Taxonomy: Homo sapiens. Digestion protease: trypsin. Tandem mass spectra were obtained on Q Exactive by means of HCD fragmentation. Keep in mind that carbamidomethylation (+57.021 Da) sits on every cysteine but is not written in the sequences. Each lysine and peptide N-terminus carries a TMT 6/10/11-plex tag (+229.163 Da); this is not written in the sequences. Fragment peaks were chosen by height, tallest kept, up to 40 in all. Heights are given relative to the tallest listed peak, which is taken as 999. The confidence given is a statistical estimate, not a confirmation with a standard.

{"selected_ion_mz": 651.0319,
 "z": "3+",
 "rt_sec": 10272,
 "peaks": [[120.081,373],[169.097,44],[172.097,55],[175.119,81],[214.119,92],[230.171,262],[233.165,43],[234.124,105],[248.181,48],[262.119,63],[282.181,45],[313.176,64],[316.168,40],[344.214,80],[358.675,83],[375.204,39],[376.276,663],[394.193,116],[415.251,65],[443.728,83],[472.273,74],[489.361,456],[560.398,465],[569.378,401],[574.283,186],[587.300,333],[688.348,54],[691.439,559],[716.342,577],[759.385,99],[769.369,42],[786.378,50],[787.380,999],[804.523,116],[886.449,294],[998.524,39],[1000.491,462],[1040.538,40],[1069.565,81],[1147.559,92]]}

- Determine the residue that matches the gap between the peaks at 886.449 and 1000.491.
  The distance between the peaks is 114.042, which fits the residue mass of asparagine (N), 114.043.

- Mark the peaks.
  {"376.276": "y1", "489.361": "y2", "560.398": "y3", "691.439": "y4", "804.523": "y5", "344.214": "b1", "415.251": "b2", "472.273": "b3", "587.300": "b4", "716.342": "b5", "787.380": "b6", "886.449": "b7", "1000.491": "b8", "1147.559": "b9", "769.369": "b6-H2O", "688.348": "a5", "759.385": "a6", "214.119": "internal VN", "234.124": "internal NF-CO", "262.119": "internal NF", "316.168": "internal IMA", "375.204": "internal NFI", "120.081": "F immonium", "230.171": "intact tag"}

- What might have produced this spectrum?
  NAGDEAVNFIMAIK
Assignment confidence: 0.99

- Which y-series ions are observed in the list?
  y1, y2, y3, y4 and y5.